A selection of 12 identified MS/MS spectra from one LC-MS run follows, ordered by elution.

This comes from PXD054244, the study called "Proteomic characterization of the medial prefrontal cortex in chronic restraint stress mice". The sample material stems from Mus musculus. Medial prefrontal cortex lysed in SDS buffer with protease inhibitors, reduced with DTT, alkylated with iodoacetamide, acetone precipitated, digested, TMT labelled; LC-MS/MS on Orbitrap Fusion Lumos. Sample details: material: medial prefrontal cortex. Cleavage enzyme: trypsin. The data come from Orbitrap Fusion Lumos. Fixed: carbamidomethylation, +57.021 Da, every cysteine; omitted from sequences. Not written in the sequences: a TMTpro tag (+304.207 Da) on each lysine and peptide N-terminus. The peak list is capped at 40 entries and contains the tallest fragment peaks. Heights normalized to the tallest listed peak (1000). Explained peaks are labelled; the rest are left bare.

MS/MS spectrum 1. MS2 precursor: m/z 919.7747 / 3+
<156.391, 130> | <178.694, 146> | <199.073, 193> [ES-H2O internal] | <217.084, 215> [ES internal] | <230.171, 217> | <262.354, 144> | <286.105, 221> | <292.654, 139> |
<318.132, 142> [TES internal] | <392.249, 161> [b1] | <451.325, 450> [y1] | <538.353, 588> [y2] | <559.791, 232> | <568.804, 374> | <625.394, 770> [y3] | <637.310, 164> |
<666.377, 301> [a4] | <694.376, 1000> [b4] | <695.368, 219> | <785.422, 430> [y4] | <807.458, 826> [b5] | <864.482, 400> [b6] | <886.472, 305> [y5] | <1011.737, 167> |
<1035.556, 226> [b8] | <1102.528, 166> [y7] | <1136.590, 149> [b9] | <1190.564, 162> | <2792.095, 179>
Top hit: SSSQLGGNTESSESSETCSSK
Match confidence: 99%
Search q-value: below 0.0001

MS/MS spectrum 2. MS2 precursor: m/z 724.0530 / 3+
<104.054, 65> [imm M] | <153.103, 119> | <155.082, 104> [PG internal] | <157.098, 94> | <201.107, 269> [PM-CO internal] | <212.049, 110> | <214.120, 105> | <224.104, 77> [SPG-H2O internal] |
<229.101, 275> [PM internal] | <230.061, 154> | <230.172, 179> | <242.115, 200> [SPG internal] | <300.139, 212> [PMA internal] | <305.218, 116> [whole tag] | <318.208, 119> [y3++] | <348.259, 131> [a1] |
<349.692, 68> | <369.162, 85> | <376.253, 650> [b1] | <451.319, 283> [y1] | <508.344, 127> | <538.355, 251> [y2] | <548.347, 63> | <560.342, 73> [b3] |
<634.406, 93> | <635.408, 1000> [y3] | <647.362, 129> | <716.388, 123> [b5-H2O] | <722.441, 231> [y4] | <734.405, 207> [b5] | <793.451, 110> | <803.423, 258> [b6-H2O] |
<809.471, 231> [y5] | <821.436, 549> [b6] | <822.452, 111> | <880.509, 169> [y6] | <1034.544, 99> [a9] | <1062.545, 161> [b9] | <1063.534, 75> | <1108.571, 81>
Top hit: APSSSSPGSPMASSPSK
Match confidence: 99%
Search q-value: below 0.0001

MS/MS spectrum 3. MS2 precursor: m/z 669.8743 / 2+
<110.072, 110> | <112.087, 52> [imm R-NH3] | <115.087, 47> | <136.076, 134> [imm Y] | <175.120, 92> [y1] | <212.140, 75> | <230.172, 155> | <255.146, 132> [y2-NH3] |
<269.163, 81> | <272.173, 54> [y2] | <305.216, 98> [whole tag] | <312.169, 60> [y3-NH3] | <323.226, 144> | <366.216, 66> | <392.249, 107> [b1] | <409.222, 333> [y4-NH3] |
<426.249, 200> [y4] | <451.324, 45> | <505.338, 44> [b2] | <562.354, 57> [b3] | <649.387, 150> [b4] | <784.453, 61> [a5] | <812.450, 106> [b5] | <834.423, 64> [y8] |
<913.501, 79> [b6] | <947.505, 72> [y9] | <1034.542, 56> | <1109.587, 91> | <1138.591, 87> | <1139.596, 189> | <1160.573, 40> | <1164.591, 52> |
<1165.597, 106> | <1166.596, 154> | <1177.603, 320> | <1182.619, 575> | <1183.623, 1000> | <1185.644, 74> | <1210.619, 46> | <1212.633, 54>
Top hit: SLGSYTPGPR
Match confidence: 99%
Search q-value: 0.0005

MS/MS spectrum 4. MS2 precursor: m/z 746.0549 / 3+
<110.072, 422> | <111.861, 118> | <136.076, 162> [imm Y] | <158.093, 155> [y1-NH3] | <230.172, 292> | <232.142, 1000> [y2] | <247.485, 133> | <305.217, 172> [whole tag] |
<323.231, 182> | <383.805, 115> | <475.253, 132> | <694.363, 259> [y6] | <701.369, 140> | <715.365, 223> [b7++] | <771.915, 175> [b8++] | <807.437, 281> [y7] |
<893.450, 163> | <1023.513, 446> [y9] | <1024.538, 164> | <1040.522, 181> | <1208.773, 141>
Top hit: KDDMDSEIAIYDGR
Match confidence: 90%
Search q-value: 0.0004

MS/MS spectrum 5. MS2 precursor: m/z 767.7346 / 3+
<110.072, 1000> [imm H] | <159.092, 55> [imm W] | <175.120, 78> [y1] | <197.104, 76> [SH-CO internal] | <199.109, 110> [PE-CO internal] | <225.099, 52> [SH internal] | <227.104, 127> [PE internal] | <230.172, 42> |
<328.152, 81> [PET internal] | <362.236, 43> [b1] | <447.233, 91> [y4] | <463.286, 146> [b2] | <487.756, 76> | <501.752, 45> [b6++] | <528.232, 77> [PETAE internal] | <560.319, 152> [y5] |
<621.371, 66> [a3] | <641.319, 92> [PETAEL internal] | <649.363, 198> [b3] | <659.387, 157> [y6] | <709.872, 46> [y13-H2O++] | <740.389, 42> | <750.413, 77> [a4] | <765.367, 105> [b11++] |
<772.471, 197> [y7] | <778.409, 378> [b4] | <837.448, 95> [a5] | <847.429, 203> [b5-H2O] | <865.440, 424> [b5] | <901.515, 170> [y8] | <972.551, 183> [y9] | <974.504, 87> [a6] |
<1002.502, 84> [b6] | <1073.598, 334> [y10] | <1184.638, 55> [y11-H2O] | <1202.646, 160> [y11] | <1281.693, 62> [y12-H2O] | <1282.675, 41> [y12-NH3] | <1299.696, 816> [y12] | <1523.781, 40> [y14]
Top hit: GTWESHPETAELVLSQGR
Match confidence: 99%
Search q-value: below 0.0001

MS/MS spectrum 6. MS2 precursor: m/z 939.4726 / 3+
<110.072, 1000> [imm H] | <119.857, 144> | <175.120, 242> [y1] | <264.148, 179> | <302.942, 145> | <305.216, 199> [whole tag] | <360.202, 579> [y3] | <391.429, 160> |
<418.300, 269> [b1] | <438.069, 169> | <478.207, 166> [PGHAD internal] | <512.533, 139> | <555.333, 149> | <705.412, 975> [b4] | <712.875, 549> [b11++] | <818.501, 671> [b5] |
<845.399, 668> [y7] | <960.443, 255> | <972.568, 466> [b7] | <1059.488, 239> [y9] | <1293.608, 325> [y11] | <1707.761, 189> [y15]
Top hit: LATDLPGHADEVYAVDWSPDGQR
Match confidence: 99%
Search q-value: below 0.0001

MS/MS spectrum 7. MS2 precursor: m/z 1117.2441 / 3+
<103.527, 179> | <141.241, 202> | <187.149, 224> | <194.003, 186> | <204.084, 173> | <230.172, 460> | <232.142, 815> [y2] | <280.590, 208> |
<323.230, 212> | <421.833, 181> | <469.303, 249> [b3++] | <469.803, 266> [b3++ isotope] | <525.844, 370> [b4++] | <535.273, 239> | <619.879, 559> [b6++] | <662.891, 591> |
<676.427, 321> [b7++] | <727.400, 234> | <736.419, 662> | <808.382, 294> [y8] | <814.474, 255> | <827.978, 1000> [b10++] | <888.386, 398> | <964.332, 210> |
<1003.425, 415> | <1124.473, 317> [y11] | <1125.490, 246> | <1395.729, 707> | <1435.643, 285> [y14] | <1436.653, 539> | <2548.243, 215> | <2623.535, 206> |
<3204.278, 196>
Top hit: KAELMGISTDIFPVDNSDTSSSVDGR
Match confidence: 90%
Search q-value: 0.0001

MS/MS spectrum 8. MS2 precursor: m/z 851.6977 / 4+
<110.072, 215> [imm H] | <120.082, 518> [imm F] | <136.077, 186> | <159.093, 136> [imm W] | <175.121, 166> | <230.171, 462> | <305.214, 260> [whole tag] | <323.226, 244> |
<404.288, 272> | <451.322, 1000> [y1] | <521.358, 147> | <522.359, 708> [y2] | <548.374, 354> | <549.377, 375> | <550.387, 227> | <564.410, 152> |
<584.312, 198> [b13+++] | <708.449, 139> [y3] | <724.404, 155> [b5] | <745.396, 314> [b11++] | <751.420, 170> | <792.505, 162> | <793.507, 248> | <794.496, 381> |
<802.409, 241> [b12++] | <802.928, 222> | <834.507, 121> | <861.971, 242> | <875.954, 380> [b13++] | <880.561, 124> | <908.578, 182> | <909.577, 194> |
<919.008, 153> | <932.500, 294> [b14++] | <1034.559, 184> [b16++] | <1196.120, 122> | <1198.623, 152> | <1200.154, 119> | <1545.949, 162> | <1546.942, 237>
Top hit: SGAFGHLFRPDNFIFGQSGAGNNWAK
Match confidence: 90%
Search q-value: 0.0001

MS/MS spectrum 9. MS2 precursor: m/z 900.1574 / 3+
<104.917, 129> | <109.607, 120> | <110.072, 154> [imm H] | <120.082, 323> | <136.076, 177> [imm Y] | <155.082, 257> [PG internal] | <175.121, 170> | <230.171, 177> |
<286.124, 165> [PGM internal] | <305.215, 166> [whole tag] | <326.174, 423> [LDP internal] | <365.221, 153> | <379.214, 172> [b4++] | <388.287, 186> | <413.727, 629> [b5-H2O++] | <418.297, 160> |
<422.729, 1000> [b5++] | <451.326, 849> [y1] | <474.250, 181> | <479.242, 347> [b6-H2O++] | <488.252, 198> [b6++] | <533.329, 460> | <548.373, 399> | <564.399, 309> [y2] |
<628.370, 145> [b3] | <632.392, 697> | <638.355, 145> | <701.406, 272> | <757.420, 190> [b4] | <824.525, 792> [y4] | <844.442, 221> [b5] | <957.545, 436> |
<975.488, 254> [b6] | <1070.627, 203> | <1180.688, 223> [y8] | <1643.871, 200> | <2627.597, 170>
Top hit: HSVESMITTLDPGMAPYIK
Match confidence: 90%
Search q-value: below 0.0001

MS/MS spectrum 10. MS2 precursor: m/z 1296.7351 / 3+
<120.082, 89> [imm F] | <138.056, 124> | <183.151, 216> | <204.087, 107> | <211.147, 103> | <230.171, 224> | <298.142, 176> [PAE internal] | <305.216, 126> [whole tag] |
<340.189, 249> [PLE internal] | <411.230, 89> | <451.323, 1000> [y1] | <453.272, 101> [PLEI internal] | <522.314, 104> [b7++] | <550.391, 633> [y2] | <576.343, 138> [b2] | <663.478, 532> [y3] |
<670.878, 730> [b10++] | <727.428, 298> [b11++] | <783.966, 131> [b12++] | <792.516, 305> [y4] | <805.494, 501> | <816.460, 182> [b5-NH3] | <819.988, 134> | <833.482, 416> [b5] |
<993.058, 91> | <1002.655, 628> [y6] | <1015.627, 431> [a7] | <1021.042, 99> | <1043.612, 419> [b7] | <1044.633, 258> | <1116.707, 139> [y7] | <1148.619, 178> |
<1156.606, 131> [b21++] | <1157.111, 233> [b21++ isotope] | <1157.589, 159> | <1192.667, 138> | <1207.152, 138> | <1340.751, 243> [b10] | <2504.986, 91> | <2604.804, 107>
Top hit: RDGSIPLPAEILAGGCAGGSQVIFTNPLEIVK
Match confidence: 90%
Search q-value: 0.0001

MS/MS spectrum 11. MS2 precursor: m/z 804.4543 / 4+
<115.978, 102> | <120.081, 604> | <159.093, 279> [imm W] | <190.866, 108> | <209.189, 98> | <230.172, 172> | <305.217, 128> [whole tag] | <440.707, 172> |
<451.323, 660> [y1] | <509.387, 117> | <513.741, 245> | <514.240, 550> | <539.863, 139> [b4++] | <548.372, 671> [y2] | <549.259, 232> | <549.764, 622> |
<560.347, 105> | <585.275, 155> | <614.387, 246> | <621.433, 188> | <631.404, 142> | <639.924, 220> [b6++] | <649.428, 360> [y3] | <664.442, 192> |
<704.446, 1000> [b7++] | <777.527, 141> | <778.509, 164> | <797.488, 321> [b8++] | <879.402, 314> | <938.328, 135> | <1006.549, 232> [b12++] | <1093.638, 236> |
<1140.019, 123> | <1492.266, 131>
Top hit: KLIDSLEWMDDGLVNDITPK
Match confidence: 90%
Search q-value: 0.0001

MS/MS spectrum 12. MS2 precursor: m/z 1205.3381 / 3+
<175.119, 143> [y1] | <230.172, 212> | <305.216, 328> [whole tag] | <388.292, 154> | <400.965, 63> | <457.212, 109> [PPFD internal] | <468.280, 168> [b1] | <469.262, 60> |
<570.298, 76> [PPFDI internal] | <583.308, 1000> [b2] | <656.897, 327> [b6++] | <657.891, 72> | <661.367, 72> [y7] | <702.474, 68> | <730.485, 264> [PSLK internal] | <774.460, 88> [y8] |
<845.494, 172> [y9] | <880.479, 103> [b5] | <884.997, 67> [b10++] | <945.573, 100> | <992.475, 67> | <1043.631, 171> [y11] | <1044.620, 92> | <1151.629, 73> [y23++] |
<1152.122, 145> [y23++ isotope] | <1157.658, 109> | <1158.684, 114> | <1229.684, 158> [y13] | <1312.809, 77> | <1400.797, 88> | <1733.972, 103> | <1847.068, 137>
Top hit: YDPSLKPPFDIGFEGIGEVVALGLSASAR
Match confidence: 90%
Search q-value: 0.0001